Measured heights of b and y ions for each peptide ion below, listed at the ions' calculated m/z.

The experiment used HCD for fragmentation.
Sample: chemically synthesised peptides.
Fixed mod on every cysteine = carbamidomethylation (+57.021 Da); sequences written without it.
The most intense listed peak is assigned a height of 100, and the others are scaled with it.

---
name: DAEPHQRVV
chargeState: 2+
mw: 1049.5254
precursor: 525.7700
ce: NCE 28
mzs: [187.071,316.114,319.690,368.217,373.256,417.696,432.738,467.230,468.257,501.314,550.226,638.373,678.284,735.426,864.469]
intensities: [20,9,10,100,5,12,6,13,11,13,3,9,2,55,5]
annotation: ["b2","b3","y5 2+","y6 2+","y3","b7 2+","y7 2+","b8 2+","y8 2+","y4","b5","y5","b6","y6","y7"]

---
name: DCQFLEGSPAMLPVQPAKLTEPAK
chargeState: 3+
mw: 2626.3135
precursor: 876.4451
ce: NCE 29
mzs: [147.113,218.150,276.065,315.203,404.123,444.245,477.785,541.814,545.293,551.192,639.874,658.377,664.276,696.417,761.937,786.472,793.319,797.455,845.982,857.509,889.498,918.008,937.372,954.562,982.530,1039.072,1082.620,1092.545,1112.606,1176.635,1181.689,1278.742,1391.826,1522.866,1690.956]
intensities: [4,2,35,28,45,3,3,2,4,35,24,6,11,9,3,3,5,2,31,2,7,28,3,34,22,21,7,2,10,2,7,100,13,5,4]
annotation: ["y1","y2","b2","y3","b3","y4","y9 2+","y10 2+","y5","b4","y12 2+","y6","b5","y13 2+","y14 2+","y7","b6","y15 2+","y16 2+","y8","y17 2+","y18 2+","b8","y9","y19 2+","y20 2+","y10","b20 2+","y21 2+","y22 2+","y11","y12","y13","y14","y16"]

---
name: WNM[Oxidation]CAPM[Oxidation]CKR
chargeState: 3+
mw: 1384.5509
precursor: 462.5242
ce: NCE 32
mzs: [175.119,232.126,301.130,303.214,305.644,354.170,389.689,448.165,463.245,469.704,543.222,600.243,606.227,608.196,610.280,679.233,707.333,778.370,938.401]
intensities: [24,3,8,7,3,64,22,11,33,29,25,34,1,5,13,1,100,26,24]
annotation: ["y1","y3 2+","b2","y2","y4 2+","y5 2+","y6 2+","b3","y3","y7 2+","y8 2+","y9 2+","b9 2+","b4","y4","b5","y5","y6","y7"]

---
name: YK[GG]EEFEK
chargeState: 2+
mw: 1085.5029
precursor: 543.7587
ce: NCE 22
mzs: [147.113,276.155,406.208,423.224,462.227,535.251,552.266,664.294,681.309,811.362,923.447,940.405]
intensities: [33,13,45,19,19,45,16,14,100,11,16,33]
annotation: ["y1","y2","b2","y3","y6 2+","b3","y4","b4","y5","b5","y6","b6"]

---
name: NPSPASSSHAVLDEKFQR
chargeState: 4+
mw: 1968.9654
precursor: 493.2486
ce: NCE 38
mzs: [175.119,212.103,225.627,289.674,299.135,303.178,354.195,411.709,414.891,443.902,450.246,468.251,472.913,501.923,517.785,525.602,553.304,557.953,578.341,621.833,665.349,707.383,708.865,752.381,787.900,822.410,836.426,935.495,1034.563,1105.600,1242.659]
intensities: [30,25,2,11,4,27,18,7,5,2,100,12,4,10,7,2,11,2,21,16,6,29,7,16,16,35,2,38,29,22,2]
annotation: ["y1","b2","y3 2+","y4 2+","b3","y2","y5 2+","y6 2+","y10 3+","y11 3+","y3","y7 2+","y12 3+","y13 3+","y8 2+","y14 3+","y9 2+","y15 3+","y4","y10 2+","y11 2+","y5","y12 2+","y13 2+","y14 2+","y6","y15 2+","y7","y8","y9","y10"]

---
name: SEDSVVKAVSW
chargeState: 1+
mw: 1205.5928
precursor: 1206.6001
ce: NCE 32
mzs: [205.097,217.082,292.129,332.109,391.198,419.141,462.235,518.209,590.330,617.278,689.398,745.373,816.410,875.499,915.478,1002.510]
intensities: [1,6,4,14,2,21,2,38,38,26,14,8,100,4,56,14]
annotation: ["y1","b2","y2","b3","y3","b4","y4","b5","y5","b6","y6","b7","b8","y8","b9","b10"]

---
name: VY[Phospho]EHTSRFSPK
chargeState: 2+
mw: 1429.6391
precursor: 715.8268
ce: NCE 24
mzs: [244.166,331.198,343.105,472.148,544.778,594.248,666.293,710.255,721.399,822.447,953.388,959.506,1100.456,1187.488]
intensities: [100,36,10,14,36,8,29,11,31,23,12,29,31,58]
annotation: ["y2","y3","b2","b3","y9 2+","b9 2+","y10 2+","b5","y6","y7","b7","y8","b8","b9"]